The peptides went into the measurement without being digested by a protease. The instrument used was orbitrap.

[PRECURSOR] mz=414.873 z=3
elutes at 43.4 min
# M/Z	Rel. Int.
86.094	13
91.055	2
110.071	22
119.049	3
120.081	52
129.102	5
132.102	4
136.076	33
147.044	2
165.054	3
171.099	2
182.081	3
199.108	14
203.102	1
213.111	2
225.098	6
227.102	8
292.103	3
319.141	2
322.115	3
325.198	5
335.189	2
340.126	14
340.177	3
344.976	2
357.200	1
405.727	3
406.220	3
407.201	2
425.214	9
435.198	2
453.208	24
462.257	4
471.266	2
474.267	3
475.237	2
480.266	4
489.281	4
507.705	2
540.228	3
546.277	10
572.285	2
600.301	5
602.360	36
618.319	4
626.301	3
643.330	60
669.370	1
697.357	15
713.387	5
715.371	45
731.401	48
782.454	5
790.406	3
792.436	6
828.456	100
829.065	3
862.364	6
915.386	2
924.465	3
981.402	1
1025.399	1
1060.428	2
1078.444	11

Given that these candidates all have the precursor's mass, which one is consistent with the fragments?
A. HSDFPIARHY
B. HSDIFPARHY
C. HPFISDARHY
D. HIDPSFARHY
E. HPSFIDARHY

HSDIFPARHY (B). Totals of matched b and y ions: 7 for A, 10 for B, 5 for C, 5 for D and 5 for E.

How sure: 99%
Fragment matches: Imm-L/I = 86.094, Imm-H = 110.071, Imm-F = 120.081, Imm-Y = 136.076, y1 = 182.081, b2 = 225.098, y2 = 319.141, b3-18 = 322.115, internal PAR = 325.198, b3 = 340.126, y8^3 = 340.177, a4 = 425.214, b4-18 = 435.198, b4 = 453.208, internal PARH = 462.257, y3 = 475.237, y4 = 546.277, y5-17 = 626.301, y5 = 643.330, y6 = 790.406, b8 = 924.465